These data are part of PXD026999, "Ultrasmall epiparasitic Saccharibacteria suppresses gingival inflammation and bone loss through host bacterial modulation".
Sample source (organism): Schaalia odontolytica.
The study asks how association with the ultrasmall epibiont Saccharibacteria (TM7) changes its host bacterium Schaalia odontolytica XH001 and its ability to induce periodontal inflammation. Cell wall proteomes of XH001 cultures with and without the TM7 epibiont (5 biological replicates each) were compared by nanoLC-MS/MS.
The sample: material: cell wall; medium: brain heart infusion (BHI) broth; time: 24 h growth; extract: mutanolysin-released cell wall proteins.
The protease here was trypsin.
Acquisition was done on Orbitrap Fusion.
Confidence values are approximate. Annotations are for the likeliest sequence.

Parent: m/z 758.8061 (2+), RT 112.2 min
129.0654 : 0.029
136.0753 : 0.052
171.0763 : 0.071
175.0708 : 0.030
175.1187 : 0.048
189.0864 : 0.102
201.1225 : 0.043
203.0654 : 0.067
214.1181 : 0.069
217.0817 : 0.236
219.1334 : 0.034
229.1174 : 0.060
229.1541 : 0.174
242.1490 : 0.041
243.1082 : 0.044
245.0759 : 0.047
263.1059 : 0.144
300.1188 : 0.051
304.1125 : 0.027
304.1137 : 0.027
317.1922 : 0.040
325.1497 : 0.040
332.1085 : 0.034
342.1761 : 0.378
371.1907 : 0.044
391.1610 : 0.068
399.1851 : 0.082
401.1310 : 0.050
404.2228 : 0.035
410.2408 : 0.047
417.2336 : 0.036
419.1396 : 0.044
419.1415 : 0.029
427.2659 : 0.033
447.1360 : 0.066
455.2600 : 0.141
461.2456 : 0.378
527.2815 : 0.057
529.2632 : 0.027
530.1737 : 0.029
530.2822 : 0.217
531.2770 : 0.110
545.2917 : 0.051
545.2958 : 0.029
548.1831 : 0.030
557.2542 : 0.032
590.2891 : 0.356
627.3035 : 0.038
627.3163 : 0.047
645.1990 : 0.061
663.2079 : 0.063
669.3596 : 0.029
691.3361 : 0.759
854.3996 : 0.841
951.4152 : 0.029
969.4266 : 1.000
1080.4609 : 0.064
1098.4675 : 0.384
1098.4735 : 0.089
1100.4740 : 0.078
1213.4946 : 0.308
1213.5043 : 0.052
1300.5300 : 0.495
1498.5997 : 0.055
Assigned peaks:
  175.1187 y1
  317.1922 y3
  404.2228 y4
  461.2456 y5
  590.2891 y6
  691.3361 y7
  854.3996 y8
  969.4266 y9
  1098.4675 y10
  1213.4946 y11
  1300.5300 y12
  217.0817 b2
  304.1137 b3
  419.1415 b4
  548.1831 b5
  663.2079 b6
  951.4152 y9-H2O
  1080.4609 y10-H2O
  401.1310 b4-H2O
  530.1737 b5-H2O
  645.1990 b6-H2O
  189.0864 a2
  175.0708 int DS-CO
  203.0654 int DS
  245.0759 int DE
  332.1085 int SDE
  447.1360 int DSDE
  136.0753 immonium Y
Best candidate: TDSDEDYTEGSAAR
Chance of being right: 0.99
Competing matches: none
Calculated monoisotopic mass: 1515.5961 Da
Bonds covered: 11 of 13
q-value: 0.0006
Protein: Ketol-acid reductoisomerase (NADP(+)) (ilvC, A0A0V8RR97)
Measured neutral mass: 1515.598 Da
Peptide ends: one end was not made by the enzyme
Residues the ladder does not order: T1-D2